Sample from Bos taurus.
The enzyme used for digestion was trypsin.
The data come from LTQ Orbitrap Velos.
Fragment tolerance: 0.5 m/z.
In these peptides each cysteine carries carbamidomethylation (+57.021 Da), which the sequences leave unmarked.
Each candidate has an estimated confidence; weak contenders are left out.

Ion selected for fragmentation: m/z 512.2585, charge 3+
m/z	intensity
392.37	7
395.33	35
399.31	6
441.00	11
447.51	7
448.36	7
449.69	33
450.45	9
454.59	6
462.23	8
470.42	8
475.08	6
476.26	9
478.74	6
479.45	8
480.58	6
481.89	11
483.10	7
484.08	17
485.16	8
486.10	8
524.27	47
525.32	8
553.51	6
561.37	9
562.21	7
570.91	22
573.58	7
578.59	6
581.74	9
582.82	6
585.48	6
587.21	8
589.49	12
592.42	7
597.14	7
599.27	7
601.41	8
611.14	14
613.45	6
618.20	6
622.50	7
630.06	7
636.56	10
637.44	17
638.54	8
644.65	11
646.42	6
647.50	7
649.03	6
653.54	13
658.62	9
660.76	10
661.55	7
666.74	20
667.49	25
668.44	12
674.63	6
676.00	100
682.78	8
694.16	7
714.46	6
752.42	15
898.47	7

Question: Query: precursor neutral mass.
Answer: M = (m/z − 1.00728) × 3 = 1533.754 Da.

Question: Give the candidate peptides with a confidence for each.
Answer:
  ALERGQQDLEGYR, probability 99%

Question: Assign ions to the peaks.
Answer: y3 395.33, y7++ or b8-H2O++ 441.00, b8++ 449.69, b4 470.42, y4 524.27, y4 13C 525.32, b10++ 570.91, y5 637.44, y5 13C 638.54, y11++ 676.00, y6 752.42, b8 898.47